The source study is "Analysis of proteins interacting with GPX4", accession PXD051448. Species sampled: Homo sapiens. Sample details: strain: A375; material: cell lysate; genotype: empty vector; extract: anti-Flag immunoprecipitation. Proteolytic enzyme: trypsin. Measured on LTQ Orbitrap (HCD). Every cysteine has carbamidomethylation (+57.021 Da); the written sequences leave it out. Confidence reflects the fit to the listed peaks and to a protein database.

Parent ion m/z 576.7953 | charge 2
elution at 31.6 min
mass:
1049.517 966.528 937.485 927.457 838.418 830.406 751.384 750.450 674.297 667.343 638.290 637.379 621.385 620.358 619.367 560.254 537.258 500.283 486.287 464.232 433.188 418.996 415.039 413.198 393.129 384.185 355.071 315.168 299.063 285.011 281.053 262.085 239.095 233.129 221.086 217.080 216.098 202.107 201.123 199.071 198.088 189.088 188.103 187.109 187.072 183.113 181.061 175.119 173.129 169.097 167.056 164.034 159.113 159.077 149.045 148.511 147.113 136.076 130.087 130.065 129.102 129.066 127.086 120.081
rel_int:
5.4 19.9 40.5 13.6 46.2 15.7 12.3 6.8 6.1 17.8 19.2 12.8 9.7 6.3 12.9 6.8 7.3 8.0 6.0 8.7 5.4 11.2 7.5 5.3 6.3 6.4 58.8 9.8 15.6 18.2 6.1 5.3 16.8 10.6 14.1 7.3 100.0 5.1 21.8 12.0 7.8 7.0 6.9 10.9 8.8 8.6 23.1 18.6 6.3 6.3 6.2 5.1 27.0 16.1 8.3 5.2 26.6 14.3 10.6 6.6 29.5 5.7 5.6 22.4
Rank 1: SQVSITCMVK
Probability correct: 99%
Formula: C47H85N13O16S2; Explained intensity: 35%; Backbone bonds with an ion: 5 of 9; Precursor neutral mass: 1151.576 Da; Termini: one end was not made by the enzyme; Order not fixed by the main ion series: S1-Q2, I5-T6, C7-V9
Peak labels: 129.102 [y1-H2O], 130.087 [y1-NH3], 147.113 [y1], 188.103 [a2], 198.088 [b2-H2O], 199.071 [b2-NH3], 216.098 [b2], 315.168 [b3], 384.185 [b4-H2O], 393.129 [internal TCM], 537.258 [y4], 751.384 [y6], 838.418 [y7], 937.485 [y8]